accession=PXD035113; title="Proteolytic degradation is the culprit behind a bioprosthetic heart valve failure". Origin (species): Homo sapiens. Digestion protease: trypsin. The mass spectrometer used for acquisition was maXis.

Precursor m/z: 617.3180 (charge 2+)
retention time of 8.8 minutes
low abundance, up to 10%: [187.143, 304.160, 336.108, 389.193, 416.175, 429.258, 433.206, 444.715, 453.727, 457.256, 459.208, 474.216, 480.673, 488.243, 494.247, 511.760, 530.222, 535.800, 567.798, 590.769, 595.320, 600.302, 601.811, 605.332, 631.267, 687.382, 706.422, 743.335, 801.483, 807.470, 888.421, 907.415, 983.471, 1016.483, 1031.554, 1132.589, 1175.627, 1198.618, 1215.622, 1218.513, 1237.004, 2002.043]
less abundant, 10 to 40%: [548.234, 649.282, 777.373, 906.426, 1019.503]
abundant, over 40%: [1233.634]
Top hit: TLIEKTN[Deamidated]EER - 99%
Modified residues: deamidation on N7
Chemical formula: C51H88N14O21
Calculated mass: 1232.6248 Da
Cleavages seen: 8 of 9
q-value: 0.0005
Source protein: Clusterin (CLU, P10909)
Organism: Homo sapiens
Neutral mass: 1232.621 Da
Residues whose order the peaks leave open: E9-R10
Peak annotations: 187.143 (a2), 304.160 (y2), 389.193 (y6++), 416.175 (y3-NH3), 433.206 (y3), 530.222 (y4-H2O), 548.234 (y4), 631.267 (y5-H2O), 649.282 (y5), 777.373 (y6), 906.426 (y7), 1019.503 (y8), 1132.589 (y9), 1233.634 (precursor)